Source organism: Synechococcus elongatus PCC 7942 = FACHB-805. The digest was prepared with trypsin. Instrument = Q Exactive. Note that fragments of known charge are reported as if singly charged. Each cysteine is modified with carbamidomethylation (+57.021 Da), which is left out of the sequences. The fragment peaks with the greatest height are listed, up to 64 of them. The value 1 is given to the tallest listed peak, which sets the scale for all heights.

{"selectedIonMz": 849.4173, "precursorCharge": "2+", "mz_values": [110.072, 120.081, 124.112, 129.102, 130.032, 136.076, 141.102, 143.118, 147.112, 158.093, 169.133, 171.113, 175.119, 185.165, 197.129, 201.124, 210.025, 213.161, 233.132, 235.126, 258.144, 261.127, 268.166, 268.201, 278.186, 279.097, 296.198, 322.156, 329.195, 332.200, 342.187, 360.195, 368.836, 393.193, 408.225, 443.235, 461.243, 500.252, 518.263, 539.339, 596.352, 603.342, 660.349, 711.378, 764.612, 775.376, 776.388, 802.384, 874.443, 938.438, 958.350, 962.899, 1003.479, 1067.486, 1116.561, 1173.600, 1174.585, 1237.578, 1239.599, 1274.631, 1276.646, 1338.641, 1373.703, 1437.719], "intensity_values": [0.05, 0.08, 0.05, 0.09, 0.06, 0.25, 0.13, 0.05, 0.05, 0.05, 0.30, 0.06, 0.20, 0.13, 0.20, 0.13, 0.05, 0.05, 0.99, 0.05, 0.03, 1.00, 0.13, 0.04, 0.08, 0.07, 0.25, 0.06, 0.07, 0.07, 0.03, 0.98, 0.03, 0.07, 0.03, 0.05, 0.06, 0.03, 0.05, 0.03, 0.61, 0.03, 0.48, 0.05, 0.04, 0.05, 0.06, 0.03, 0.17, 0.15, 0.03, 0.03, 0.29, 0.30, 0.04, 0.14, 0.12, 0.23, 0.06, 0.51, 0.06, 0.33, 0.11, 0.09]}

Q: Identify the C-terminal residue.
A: It is arginine (R).

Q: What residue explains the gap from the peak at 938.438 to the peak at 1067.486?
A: The step is 129.048; glutamate (E) has residue mass 129.043 and matches it.

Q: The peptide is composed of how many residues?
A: Number of residues: 15.

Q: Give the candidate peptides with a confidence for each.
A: M(ox)LVTGIEYDGPIAM(ox)R
Confidence: 99%

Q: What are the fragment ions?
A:
175.119: y1
322.156: y2
393.193: y3
660.349: y6
775.376: y7
938.438: y8
1067.486: y9
1237.578: y11
1338.641: y12
1437.719: y13
261.127: b2
360.195: b3
461.243: b4
518.263: b5
158.093: y1-NH3
329.195: y3-CH4SO
596.352: y6-CH4SO
711.378: y7-CH4SO
874.443: y8-CH4SO
1003.479: y9-CH4SO
1116.561: y10-CH4SO
1274.631: y12-CH4SO
1373.703: y13-CH4SO
197.129: b2-CH4SO
296.198: b3-CH4SO
342.187: b3-H2O
443.235: b4-H2O
500.252: b5-H2O
233.132: a2
332.200: a3
143.118: int. GI-CO
171.113: int. GI
185.165: int. LV-CO
201.124: int. VT
213.161: int. LV
258.144: int. VTG
268.166: int. GPI
279.097: int. YD
136.076: imm Y

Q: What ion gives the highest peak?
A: For m/z 261.127, the assignment is b2: the first 2 residues (ML), charge 1+.

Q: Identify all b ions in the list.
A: b2, b3, b4 and b5.

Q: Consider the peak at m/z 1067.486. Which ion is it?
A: mz=1067.486; ion=y9; description=the last 9 residues (EYDGPIAMR), charge 1+